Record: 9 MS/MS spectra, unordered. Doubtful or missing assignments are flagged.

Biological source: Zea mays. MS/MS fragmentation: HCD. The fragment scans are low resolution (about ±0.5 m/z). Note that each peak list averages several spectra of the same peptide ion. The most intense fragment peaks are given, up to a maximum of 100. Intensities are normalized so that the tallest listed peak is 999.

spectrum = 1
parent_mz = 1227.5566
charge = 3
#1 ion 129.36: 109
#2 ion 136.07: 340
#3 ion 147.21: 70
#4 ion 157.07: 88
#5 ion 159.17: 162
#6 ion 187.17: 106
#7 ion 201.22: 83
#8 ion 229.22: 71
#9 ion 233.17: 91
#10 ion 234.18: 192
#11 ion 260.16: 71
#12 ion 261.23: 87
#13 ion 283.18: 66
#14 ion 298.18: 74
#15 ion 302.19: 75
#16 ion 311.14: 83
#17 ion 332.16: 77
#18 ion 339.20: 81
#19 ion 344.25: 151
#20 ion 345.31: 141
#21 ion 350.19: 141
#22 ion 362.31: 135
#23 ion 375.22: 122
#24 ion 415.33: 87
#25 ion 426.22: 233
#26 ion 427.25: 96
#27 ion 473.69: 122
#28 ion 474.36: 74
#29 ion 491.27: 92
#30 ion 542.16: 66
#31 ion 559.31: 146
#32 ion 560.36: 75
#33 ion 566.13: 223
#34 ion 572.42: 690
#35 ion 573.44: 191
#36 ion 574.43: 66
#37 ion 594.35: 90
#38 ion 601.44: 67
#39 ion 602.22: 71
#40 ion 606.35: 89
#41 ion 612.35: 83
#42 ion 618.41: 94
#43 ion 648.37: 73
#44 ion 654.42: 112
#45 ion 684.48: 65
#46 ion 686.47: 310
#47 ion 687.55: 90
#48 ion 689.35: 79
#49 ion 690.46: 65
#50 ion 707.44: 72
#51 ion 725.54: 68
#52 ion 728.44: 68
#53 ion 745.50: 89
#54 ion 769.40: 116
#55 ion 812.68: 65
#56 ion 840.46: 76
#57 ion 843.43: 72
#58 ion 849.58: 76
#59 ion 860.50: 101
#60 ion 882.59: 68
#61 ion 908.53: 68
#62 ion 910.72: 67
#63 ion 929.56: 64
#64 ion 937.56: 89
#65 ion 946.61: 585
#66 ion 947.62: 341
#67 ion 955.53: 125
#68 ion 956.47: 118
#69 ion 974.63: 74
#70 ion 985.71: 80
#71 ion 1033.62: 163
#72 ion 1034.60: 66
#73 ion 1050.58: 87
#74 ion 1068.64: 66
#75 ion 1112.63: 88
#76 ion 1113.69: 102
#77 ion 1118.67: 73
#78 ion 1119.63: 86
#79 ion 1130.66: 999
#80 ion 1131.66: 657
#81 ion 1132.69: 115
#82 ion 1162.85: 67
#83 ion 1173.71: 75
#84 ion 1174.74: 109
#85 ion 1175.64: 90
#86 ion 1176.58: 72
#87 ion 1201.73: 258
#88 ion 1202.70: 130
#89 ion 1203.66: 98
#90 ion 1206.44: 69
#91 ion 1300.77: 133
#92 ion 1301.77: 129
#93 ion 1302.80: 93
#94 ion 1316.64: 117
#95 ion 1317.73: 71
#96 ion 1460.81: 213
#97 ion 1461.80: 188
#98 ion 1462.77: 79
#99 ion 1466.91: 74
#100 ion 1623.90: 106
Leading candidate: SVYFDLDDIGN(deam)TTGQW(ox)DLYGSDAPSPYNPLQSK
How sure: 65%
Not ruled out: SVYFDLDDIGNTTGQ(deam)W(ox)DLYGSDAPSPYNPLQSK (prob. 30%)
Positional isomers that this scan does not fully resolve.
Protein: Photosystem I reaction center subunit VI, chloroplastic (PSAH, O65101)
Interpreted peaks (first sequence): 147.21 (y_1), 234.18 (y_2), 362.31 (y_3), 572.42 (y_5), 686.47 (y_6), 849.58 (y_7), 946.61 (y_8), 1033.62 (y_9), 1130.66 (y_10), 566.13 (y_10^2+), 1201.73 (y_11), 601.44 (y_11^2+), 1316.64 (y_12), 1460.81 (y_14), 1623.90 (y_15), 812.68 (y_15^2+), 187.17 (b_2), 350.19 (b_3), 612.35 (b_5), 725.54 (b_6), 840.46 (b_7), 955.53 (b_8), 1068.64 (b_9), 929.56 (y_8-NH3), 1112.63 (y_10-H2O), 1113.69 (y_10-NH3), 332.16 (b_3-H2O), 594.35 (b_5-H2O), 707.44 (b_6-H2O), 937.56 (b_8-H2O), 1050.58 (b_9-H2O), 159.17 (a_2), 136.07 (imm(Y)), 573.44 (y_5 iso1), 687.55 (y_6 iso1), 947.62 (y_8 iso1), 1034.60 (y_9 iso1), 1131.66 (y_10 iso1), 1202.70 (y_11 iso1), 1317.73 (y_12 iso1), 1461.80 (y_14 iso1)

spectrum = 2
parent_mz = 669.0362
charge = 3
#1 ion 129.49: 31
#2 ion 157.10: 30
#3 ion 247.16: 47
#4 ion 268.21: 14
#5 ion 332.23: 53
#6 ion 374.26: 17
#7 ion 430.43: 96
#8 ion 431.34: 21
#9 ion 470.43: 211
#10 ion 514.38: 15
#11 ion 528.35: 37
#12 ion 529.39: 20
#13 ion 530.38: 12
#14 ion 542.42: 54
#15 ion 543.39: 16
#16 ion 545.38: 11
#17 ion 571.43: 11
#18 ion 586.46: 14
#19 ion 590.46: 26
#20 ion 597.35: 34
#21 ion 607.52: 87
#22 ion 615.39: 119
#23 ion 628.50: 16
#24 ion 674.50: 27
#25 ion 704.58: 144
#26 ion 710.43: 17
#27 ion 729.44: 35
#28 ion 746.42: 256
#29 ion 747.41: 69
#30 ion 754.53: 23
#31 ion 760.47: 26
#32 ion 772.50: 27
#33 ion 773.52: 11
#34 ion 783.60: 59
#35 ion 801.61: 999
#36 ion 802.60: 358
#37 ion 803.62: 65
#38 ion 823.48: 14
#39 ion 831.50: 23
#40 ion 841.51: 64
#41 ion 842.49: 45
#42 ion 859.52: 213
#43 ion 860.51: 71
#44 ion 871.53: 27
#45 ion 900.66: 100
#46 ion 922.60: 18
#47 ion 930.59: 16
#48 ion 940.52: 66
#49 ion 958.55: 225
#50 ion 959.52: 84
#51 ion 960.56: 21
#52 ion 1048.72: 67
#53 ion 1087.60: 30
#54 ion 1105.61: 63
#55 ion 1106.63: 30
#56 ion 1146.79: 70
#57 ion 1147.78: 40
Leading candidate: SPTSGGQMLVFVPPHPLIK
How sure: 99%
Bonds covered: 9 of 18
Interpreted peaks: 470.43 (y_4), 607.52 (y_5), 704.58 (y_6), 801.61 (y_7), 900.66 (y_8), 1146.79 (y_10), 615.39 (b_7), 746.42 (b_8), 859.52 (b_9), 958.55 (b_10), 1105.61 (b_11), 590.46 (y_5-NH3), 783.60 (y_7-H2O), 597.35 (b_7-H2O), 729.44 (b_8-NH3), 841.51 (b_9-H2O), 940.52 (b_10-H2O), 1087.60 (b_11-H2O), 430.43 (b_9^2+ or b_5), 747.41 (b_8 iso1), 802.60 (y_7 iso1), 959.52 (b_10 iso1), 1106.63 (b_11 iso1), 1147.78 (y_10 iso1)

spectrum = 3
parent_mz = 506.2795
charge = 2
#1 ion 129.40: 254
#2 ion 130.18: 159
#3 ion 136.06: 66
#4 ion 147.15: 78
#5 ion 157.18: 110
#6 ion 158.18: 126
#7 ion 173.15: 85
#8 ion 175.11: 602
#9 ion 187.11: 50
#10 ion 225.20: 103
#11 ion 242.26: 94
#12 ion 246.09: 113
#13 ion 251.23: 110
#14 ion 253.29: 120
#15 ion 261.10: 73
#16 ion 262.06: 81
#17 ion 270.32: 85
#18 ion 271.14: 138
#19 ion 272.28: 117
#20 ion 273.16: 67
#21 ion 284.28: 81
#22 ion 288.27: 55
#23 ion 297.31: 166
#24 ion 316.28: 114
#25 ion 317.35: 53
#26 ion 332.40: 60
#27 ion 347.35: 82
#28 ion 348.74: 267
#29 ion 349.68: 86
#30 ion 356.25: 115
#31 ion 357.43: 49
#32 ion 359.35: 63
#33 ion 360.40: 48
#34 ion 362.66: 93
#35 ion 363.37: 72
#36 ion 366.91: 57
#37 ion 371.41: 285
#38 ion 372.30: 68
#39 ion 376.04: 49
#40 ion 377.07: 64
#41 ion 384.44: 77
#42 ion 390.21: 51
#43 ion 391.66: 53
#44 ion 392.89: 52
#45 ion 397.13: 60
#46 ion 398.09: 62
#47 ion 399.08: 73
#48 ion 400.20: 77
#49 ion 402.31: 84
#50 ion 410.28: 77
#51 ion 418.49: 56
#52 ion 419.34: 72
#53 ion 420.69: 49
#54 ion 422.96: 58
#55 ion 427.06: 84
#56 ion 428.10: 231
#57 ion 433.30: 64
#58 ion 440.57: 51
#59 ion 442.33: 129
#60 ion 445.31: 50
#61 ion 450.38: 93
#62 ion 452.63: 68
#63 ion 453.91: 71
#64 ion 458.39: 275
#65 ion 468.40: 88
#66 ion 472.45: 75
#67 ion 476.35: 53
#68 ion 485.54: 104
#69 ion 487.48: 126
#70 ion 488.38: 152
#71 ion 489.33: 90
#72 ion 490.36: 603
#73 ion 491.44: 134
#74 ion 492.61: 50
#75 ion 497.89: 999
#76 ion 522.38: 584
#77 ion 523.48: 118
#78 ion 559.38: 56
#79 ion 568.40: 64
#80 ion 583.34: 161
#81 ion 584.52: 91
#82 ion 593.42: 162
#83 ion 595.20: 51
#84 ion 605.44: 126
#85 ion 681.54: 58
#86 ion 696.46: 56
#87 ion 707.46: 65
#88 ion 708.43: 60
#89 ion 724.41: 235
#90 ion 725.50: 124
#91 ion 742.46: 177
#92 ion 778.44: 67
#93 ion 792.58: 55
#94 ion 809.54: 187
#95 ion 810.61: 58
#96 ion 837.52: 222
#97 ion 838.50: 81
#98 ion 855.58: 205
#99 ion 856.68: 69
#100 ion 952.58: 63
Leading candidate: RLHDAMLR
How sure: 99%
Bonds covered: 7 of 7
Interpreted peaks: 175.11 (y_1), 288.27 (y_2), 419.34 (y_3), 490.36 (y_4), 605.44 (y_5), 742.46 (y_6), 855.58 (y_7), 270.32 (b_2), 522.38 (b_4), 593.42 (b_5), 724.41 (b_6), 837.52 (b_7), 157.18 (y_1-H2O), 158.18 (y_1-NH3), 402.31 (y_3-NH3), 253.29 (b_2-NH3), 390.21 (b_3-NH3), 707.46 (b_6-NH3), 242.26 (a_2), 696.46 (a_6), 809.54 (a_7), 491.44 (y_4 iso1), 523.48 (b_4 iso1), 725.50 (b_6 iso1), 856.68 (y_7 iso1)

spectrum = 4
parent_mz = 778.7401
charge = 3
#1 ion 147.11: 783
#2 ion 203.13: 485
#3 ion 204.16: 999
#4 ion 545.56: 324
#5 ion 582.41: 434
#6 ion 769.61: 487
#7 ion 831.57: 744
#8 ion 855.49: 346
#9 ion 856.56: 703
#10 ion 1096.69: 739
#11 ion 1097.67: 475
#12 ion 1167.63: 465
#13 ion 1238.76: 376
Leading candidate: TEIHTLC(cam)IGAAAGHAC(cam)LVLAAGK
How sure: 90%
Bonds covered: 7 of 22
Interpreted peaks: 147.11 (y_1), 204.16 (y_2), 831.57 (y_8), 1096.69 (y_11), 1238.76 (y_13), 582.41 (b_5), 855.49 (b_7), 203.13 (a_2), 1167.63 (b_11 or y_12), 1097.67 (y_11 iso1)

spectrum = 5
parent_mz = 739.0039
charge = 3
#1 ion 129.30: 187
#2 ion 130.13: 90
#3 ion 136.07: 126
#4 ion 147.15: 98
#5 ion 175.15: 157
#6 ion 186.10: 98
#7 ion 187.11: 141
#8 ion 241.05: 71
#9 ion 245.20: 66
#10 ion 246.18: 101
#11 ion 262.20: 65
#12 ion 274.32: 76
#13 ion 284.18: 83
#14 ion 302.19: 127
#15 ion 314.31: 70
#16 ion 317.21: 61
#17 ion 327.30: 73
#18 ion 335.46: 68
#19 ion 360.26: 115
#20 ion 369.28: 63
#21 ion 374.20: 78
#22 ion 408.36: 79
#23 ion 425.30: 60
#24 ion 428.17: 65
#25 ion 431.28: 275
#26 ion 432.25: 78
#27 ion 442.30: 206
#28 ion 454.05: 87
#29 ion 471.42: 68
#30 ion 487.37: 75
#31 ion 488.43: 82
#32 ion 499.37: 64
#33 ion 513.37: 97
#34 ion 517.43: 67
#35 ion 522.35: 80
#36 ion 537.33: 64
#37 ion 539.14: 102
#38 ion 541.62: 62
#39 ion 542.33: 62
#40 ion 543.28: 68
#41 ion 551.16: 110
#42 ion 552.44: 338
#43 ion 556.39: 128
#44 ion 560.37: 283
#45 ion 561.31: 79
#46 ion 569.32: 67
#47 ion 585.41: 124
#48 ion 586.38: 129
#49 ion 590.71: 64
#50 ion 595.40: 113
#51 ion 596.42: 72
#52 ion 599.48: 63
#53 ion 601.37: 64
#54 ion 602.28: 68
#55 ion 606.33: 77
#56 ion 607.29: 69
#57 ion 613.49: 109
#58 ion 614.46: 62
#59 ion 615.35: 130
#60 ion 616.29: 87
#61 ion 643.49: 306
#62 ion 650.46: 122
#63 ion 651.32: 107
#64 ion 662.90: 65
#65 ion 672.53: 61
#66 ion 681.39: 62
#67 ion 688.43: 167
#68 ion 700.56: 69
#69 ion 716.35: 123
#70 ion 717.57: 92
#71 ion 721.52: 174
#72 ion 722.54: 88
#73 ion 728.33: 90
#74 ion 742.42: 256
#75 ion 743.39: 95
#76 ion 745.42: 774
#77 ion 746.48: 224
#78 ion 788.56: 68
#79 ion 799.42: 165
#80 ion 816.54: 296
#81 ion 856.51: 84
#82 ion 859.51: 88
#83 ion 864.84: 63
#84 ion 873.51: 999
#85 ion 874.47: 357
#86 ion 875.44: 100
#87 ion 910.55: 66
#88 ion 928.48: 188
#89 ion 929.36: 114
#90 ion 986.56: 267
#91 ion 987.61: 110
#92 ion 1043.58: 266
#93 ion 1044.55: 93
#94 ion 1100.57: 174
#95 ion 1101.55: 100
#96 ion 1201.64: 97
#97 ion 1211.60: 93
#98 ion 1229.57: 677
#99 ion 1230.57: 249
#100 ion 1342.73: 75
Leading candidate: RGLDGGGEGEDGELGAGQEANAR
How sure: 99%
Bonds covered: 19 of 22
Interpreted peaks: 175.15 (y_1), 246.18 (y_2), 360.26 (y_3), 431.28 (y_4), 560.37 (y_5), 688.43 (y_6), 745.42 (y_7), 816.54 (y_8), 873.51 (y_9), 986.56 (y_10), 327.30 (b_3), 442.30 (b_4), 499.37 (b_5), 556.39 (b_6), 613.49 (b_7), 742.42 (b_8), 799.42 (b_9), 1043.58 (b_11), 522.35 (b_11^2+), 1100.57 (b_12), 1229.57 (b_13), 615.35 (b_13^2+), 1342.73 (b_14), 543.28 (y_5-NH3), 425.30 (b_4-NH3), 595.40 (b_7-H2O), 910.55 (b_10-H2O), 513.37 (b_11-H2O^2+), 1211.60 (b_13-H2O), 606.33 (b_13-H2O^2+), 662.90 (b_14-H2O^2+), 186.10 (a_2), 585.41 (a_7), 928.48 (b_10 or b_20^2+), 432.25 (y_4 iso1), 561.31 (y_5 iso1), 743.39 (b_8 iso1), 746.48 (y_7 iso1), 874.47 (y_9 iso1), 987.61 (y_10 iso1), 1044.55 (b_11 iso1), 1101.55 (b_12 iso1), 1230.57 (b_13 iso1)

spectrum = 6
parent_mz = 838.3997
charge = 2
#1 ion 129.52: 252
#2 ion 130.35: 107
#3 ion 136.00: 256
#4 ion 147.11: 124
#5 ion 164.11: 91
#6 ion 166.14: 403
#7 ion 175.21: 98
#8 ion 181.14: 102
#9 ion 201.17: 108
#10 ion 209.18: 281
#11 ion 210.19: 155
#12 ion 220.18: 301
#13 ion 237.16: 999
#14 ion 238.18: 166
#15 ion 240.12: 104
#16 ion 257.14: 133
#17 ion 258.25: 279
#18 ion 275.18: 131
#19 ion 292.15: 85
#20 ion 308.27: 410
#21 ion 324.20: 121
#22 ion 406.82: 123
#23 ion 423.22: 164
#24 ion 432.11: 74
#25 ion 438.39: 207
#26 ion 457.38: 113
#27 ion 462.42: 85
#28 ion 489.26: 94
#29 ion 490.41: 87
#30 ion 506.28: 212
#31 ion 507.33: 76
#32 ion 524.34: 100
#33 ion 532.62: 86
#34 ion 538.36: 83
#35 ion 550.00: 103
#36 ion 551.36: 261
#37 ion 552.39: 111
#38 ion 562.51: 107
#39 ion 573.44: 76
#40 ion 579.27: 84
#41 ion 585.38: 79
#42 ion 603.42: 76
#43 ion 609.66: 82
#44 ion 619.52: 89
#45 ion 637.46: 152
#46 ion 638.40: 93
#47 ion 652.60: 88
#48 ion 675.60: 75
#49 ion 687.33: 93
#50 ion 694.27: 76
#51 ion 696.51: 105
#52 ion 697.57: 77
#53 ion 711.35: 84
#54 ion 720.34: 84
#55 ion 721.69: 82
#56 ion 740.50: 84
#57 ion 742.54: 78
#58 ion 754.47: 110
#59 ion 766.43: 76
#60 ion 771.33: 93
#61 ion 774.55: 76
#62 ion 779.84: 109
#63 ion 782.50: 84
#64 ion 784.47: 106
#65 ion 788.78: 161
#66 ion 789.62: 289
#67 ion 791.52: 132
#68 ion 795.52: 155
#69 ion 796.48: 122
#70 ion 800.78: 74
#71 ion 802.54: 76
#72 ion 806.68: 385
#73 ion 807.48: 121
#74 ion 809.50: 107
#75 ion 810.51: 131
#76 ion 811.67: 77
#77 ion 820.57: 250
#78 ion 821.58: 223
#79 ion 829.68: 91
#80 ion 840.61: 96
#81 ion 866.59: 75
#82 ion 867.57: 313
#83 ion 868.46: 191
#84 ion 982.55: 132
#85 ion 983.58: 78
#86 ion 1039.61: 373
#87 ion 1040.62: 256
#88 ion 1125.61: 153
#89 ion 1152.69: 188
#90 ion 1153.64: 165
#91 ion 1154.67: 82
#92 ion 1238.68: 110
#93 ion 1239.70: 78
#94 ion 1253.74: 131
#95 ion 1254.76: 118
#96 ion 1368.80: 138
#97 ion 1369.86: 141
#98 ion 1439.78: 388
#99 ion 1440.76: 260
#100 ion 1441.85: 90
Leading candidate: VHADTLGDGGSDLYQK
How sure: 99%
Bonds covered: 12 of 15
Interpreted peaks: 147.11 (y_1), 275.18 (y_2), 438.39 (y_3), 551.36 (y_4), 810.51 (y_7), 867.57 (y_8), 982.55 (y_9), 1039.61 (y_10), 1152.69 (y_11), 1253.74 (y_12), 1368.80 (y_13), 1439.78 (y_14), 237.16 (b_2), 308.27 (b_3), 423.22 (b_4), 524.34 (b_5), 637.46 (b_6), 809.50 (b_8), 866.59 (b_9), 1125.61 (b_12), 1238.68 (b_13), 258.25 (y_2-NH3), 506.28 (b_5-H2O), 791.52 (b_8-H2O), 209.18 (a_2), 829.68 (parent-H2O^2+), 552.39 (y_4 iso1), 811.67 (y_7 iso1), 868.46 (y_8 iso1), 983.58 (y_9 iso1), 1040.62 (y_10 iso1), 1153.64 (y_11 iso1), 1239.70 (b_13 iso1), 1254.76 (y_12 iso1), 1369.86 (y_13 iso1), 1440.76 (y_14 iso1)

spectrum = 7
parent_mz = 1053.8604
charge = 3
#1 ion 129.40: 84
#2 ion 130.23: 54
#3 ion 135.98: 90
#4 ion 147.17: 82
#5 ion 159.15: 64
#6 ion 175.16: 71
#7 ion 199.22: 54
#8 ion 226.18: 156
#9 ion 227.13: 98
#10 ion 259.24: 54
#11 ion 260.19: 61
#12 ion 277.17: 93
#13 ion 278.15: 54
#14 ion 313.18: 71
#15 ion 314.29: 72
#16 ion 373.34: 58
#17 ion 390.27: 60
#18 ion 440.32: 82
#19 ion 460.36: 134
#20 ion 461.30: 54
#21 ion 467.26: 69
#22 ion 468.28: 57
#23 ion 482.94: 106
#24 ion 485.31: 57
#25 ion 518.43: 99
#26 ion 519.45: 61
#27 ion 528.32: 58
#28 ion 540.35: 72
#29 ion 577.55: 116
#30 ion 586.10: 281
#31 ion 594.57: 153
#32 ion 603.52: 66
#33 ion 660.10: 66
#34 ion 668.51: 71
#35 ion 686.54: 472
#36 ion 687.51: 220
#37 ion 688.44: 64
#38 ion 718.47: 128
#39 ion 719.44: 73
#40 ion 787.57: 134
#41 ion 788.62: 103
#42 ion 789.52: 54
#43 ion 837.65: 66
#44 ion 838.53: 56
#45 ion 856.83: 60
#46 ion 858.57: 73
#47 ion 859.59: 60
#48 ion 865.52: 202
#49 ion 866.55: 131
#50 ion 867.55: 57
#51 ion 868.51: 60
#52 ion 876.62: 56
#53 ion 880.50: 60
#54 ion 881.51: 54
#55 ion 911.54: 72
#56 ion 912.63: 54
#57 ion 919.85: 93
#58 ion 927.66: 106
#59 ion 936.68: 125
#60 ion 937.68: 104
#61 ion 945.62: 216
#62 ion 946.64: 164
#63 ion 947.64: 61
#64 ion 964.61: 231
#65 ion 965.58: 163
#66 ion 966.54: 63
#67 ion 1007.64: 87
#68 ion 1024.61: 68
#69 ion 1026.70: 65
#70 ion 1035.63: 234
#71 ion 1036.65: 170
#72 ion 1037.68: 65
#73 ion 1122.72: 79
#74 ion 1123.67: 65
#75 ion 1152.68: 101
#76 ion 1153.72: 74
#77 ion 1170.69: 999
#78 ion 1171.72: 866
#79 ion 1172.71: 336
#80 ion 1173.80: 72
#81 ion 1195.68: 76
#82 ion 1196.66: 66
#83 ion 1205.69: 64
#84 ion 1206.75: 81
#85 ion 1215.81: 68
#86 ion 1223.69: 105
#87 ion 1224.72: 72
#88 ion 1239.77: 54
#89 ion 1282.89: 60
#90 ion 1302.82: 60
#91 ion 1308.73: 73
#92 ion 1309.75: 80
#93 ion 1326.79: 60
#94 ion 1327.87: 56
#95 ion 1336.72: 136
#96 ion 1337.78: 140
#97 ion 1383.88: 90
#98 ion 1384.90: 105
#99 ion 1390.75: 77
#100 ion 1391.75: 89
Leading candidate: RFGQSAAFVASTLM(ox)EYGGVPQ(deam)SATPESLLK
How sure: 55%
Not ruled out: RFGQ(deam)SAAFVASTLM(ox)EYGGVPQSATPESLLK (prob. 45%)
Positional isomers that this scan does not fully resolve.
Interpreted peaks (first sequence): 147.17 (y_1), 260.19 (y_2), 373.34 (y_3), 460.36 (y_4), 686.54 (y_6), 787.57 (y_7), 858.57 (y_8), 945.62 (y_9), 1171.72 (y_11), 1384.90 (y_14), 718.47 (b_7), 865.52 (b_8), 964.61 (b_9), 482.94 (b_9^2+), 1035.63 (b_10), 518.43 (b_10^2+), 1122.72 (b_11), 1223.69 (b_12), 668.51 (y_6-H2O), 927.66 (y_9-H2O), 1309.75 (y_13-H2O), 1205.69 (b_12-H2O), 1206.75 (b_12-NH3), 1007.64 (a_10), 1195.68 (a_12), 936.68 (b_18-H2O^2+ or a_9), 687.51 (y_6 iso1), 719.44 (b_7 iso1), 866.55 (b_8 iso1), 946.64 (y_9 iso1), 965.58 (b_9 iso1), 1036.65 (b_10 iso1), 1123.67 (b_11 iso1), 1172.71 (y_11 iso1), 1224.72 (b_12 iso1)

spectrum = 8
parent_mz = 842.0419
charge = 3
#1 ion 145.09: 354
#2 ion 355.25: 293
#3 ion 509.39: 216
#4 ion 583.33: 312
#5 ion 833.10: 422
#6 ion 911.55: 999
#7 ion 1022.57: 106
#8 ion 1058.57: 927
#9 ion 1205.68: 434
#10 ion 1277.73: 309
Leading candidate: TAPDDATTSSN(deam)GEAFFSSDLHQPK
How sure: 60%
Interpreted peaks: 509.39 (y_4), 911.55 (y_8), 1058.57 (y_9), 1205.68 (y_10), 833.10 (y_15^2+), 355.25 (y_3-NH3), 145.09 (a_2)

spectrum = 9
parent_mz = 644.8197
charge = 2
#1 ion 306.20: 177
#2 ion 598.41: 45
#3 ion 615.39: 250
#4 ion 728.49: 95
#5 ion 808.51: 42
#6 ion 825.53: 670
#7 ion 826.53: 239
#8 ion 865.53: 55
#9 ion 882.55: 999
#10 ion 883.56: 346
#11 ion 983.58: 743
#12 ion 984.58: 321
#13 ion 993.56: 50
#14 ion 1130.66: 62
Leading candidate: TGFTGPINYYR
How sure: 99%
Bonds covered: 6 of 10
Interpreted peaks: 615.39 (y_4), 728.49 (y_5), 825.53 (y_6), 882.55 (y_7), 983.58 (y_8), 1130.66 (y_9), 306.20 (b_3), 598.41 (y_4-NH3), 808.51 (y_6-NH3), 865.53 (y_7-NH3), 826.53 (y_6 iso1), 883.56 (y_7 iso1), 984.58 (y_8 iso1)